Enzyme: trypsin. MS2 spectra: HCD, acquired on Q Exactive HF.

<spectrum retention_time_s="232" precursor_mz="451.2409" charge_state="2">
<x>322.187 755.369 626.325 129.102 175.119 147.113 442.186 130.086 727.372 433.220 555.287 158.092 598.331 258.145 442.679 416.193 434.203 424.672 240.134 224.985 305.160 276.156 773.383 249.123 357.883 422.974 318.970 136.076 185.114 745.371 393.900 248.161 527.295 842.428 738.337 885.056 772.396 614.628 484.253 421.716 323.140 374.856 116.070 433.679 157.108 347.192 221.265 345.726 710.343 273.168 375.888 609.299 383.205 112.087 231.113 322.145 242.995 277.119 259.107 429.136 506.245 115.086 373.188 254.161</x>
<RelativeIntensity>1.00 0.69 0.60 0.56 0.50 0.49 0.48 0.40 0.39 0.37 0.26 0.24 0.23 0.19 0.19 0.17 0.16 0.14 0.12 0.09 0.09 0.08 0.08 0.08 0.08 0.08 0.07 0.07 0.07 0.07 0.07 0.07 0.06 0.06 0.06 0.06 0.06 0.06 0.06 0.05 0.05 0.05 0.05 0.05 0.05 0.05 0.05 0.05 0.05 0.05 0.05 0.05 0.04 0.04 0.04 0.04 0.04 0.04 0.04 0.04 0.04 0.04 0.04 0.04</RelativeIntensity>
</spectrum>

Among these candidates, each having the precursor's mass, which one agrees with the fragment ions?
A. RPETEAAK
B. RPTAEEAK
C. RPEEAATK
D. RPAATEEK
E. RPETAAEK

Pick E, RPETAAEK. b and y ions that find a matching peak: 7 for A, 7 for B, 7 for C, 8 for D and 11 for E.

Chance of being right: 99%
Ion assignments: y1 147.113 | y2 276.156 | y3 347.192 | y7 745.371 | y7++ 373.188 | b2 254.161 | b3 383.205 | b4 484.253 | b5 555.287 | b6 626.325 | b7 755.369 | y1-H2O 129.102 | y1-NH3 130.086 | y2-H2O 258.145 | b6-NH3 609.299 | b7-NH3 738.337 | a5 527.295 | a6 598.331 | a7 727.372 | R-NH3 immonium 112.087